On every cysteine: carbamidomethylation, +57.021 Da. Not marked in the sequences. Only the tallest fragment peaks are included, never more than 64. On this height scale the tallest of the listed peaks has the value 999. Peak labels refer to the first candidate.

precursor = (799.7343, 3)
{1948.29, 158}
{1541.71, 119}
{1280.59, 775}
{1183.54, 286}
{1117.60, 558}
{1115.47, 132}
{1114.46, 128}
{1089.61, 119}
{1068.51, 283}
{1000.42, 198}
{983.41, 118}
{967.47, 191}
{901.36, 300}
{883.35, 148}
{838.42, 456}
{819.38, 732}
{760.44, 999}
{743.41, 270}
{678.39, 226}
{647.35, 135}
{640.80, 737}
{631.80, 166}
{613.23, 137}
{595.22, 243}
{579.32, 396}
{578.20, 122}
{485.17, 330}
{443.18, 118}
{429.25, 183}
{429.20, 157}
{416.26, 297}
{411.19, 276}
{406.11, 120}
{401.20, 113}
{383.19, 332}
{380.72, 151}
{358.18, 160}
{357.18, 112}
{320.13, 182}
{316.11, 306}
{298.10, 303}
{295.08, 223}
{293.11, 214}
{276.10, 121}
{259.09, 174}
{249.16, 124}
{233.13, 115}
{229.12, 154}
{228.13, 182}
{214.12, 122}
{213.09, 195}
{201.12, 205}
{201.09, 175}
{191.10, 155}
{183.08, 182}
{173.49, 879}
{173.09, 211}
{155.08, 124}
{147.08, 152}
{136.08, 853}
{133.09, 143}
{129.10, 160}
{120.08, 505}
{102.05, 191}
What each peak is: 147.08: y1 | 416.26: y3 | 579.32: y4 | 678.39: y5 | 838.42: y6 | 967.47: y7 | 1068.51: y8 | 1183.54: y9 | 1280.59: y10 | 640.80: y10^2+ | 819.38: y13^2+ | 647.35: b5 | 760.44: b6 | 380.72: b6^2+ | 429.25: b7^2+ | 1117.60: b9 | 631.80: y10-18^2+ | 743.41: b6-17 | 1089.61: a9 | 213.09: internal-PD | 228.13: internal-LN | 358.18: internal-PPY | 443.18: internal-PDTE | 102.05: E immonium | 136.08: Y immonium
ID: KYQLNLPPYPDTECVYRLQ
P(correct): 0.99
Lower-ranked matches: -
Elemental formula: C109H165N27O32S
Calculated monoisotopic mass: 2396.1835 Da
Backbone bonds with an ion: 12 of 18
Source protein: NAD(P)H-hydrate epimerase (NAXE, Q8NCW5)
Protein's organism: Homo sapiens
Measured neutral mass: 2396.181 Da
Residues whose order the peaks leave open: K1-N5, P8-Y9, R17-L18

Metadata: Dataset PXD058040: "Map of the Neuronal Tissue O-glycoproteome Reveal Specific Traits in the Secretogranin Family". This sample is of Homo sapiens origin. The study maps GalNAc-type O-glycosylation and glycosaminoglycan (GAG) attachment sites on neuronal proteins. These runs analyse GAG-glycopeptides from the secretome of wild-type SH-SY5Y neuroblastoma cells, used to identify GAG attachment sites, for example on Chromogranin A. Serum-free conditioned medium was reduced, alkylated and trypsin-digested. GAG-glycopeptides were enriched by SAX, desalted, and depolymerised with chondroitinase ABC and/or heparinase II/III. Samples were run by nanoLC C18 on an Orbitrap Fusion in positive mode with stepped-energy HCD (20–40%). Experimental condition: strain: SH-SY5Y; material: conditioned culture medium (secretome); genotype: wild type; medium: serum-free RPMI. Digestion: trypsin. Which instrument and fragmentation? Orbitrap Fusion and HCD.